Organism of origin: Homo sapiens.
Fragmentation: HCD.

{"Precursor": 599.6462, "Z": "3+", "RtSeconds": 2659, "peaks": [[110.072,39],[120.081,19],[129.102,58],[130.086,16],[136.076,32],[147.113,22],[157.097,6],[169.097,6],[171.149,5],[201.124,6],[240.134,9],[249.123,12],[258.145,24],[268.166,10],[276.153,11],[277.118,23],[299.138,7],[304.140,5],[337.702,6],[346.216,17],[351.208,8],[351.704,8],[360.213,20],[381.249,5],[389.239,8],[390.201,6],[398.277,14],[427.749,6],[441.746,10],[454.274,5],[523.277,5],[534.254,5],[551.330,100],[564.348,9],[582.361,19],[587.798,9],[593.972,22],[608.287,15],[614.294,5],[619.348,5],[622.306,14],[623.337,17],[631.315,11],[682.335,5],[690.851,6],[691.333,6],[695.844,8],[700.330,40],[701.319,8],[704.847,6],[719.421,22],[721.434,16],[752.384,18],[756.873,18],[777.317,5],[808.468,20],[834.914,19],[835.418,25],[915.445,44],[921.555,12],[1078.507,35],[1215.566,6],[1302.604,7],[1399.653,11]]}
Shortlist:
* KGVLPSHYYESFLEK (very high, 99%)
PTMs: none | Precursor mass error: +1.3 ppm | Bonds covered: 13 of 14 | Residues whose order the peaks leave open: G2-V3
Peaks accounted for:
imm(H) 110.072
imm(F) 120.081
y(1)-H2O 129.102
y(1)-NH3 130.086
imm(Y) 136.076
y(1) 147.113
int GV 157.097
b(2)-NH3 169.097
y(2)-H2O 258.145
b(3)-NH3 268.166
y(2) 276.153
b(7)-H2O(2+) 351.208
b(7)-NH3(2+) 351.704
b(7)(2+) 360.213
b(4)-NH3 381.249
y(3) 389.239
int FLE 390.201
b(4) 398.277
b(8)(2+) 441.746
b(9)(2+) 523.277
b(6)-H2O 564.348
b(6) 582.361
b(10)(2+) 587.798
p-NH3(3+) 593.972
y(9)(2+) 608.287
b(11)-H2O(2+) 622.306
y(5) 623.337
b(11)(2+) 631.315
b(12)-H2O(2+) 695.844
y(11)(2+) 700.330
b(12)(2+) 704.847
b(7) 719.421
y(6) 752.384
y(12)(2+) 756.873
int PSHYYE 777.317
y(14)(2+) 834.914
y(14)(2+) M+1 835.418
y(7) 915.445
y(8) 1078.507
y(9) 1215.566
y(10) 1302.604
y(11) 1399.653